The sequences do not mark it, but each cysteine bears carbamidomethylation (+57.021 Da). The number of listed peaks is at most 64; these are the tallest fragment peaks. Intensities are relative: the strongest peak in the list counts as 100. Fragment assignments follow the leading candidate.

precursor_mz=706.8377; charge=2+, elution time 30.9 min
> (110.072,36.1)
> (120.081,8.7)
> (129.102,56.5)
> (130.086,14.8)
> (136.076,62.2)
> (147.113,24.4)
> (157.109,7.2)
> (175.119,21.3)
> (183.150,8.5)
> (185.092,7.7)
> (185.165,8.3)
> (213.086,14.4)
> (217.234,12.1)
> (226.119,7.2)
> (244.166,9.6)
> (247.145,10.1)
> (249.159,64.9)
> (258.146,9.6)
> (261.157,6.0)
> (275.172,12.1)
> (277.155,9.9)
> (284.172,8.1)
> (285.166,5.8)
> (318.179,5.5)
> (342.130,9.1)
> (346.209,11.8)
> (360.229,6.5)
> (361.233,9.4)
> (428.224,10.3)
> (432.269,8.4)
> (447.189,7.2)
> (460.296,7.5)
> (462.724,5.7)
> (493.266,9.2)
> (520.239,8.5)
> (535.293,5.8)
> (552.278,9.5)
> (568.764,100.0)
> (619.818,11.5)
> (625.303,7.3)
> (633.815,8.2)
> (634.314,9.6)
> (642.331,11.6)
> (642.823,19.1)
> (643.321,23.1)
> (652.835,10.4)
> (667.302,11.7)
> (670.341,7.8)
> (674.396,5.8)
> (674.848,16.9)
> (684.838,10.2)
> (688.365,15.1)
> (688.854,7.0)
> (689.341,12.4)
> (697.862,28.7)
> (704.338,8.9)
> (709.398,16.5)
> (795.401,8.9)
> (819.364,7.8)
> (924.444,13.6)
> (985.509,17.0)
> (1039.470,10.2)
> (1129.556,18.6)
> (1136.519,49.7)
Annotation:
129.102 → y1-H2O
130.086 → y1-NH3
136.076 → Y immonium
147.113 → y1
185.092 → internal PD-CO
213.086 → internal PD
249.159 → a2
258.146 → internal EK
261.157 → y2
277.155 → b2
318.179 → y3
342.130 → internal PDE
346.209 → a3
462.724 → y8++
520.239 → y9++
552.278 → y5
568.764 → y10++
625.303 → y11++
667.302 → y6
795.401 → y7
924.444 → y8
1039.470 → y9
1136.519 → y10
Candidates:
1. YLPDEKDAYGNK [99%]
Molecular formula: C63H93N15O22; Calculated monoisotopic mass: 1411.6620 Da; Mass error: -0.8 ppm; Matched intensity: 52%; From protein: Proto-oncogene c-Rel (Rel, P15307); Order not fixed by the main ion series: A8-Y9

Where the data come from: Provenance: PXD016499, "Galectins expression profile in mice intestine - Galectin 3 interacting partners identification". Sample source (organism): Mus musculus. Sample details: strain: C57BL/6; material: jejunum enterocytes. Digestion: trypsin. The data were collected using HCD fragmentation.